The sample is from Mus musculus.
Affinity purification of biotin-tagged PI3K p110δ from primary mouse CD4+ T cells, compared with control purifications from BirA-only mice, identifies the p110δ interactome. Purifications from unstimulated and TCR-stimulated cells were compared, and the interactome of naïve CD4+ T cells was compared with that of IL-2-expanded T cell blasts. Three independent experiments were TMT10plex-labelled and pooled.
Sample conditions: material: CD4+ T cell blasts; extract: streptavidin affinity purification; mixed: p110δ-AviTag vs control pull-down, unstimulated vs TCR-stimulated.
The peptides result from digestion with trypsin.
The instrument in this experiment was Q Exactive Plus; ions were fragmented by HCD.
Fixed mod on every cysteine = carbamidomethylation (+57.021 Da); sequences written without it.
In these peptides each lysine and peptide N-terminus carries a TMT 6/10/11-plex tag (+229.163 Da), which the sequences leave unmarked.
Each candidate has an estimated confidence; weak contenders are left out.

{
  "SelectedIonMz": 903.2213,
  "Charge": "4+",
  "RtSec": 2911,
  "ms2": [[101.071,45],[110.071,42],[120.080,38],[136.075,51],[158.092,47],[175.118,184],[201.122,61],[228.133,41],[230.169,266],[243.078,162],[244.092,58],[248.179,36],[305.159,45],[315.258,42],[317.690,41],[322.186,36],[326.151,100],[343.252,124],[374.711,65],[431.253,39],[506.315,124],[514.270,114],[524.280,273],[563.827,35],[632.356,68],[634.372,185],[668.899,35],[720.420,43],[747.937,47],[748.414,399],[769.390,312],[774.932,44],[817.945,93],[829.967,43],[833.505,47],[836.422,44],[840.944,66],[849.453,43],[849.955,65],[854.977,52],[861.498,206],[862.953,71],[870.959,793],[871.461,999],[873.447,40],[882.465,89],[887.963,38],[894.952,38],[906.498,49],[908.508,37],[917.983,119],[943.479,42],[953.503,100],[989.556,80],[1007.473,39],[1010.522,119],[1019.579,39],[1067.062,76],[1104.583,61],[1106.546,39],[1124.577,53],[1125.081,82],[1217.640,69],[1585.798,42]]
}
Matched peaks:
175.118  y1+
514.270  y5+
769.390  y8+
563.827  y9++
632.356  y10++
817.945  y14++
882.465  y15++
917.983  y16++
953.503  y17++
1010.522  y18++
1067.062  y19++
1124.577  y20++
343.252  b1+
506.315  b2+
634.372  b3+
748.414  b4+
861.498  b5+
989.556  b6+
1104.583  b7+
158.092  y1-NH3+
315.258  a1+
720.420  a4+
833.505  a5+
101.071  immonium Q
110.071  immonium H
136.075  immonium Y
230.169  tag ion
1125.081  y20++ iso1
Proposed sequence: IYQNIQDGSLDLNAAESGVQHKPSAPQGGR as its M+1 isotope
Confidence: 80%
Also possible: IYQNIQDGSLDLDAAESGVQHKPSAPQGGR 5%
Different peptides fit this precursor.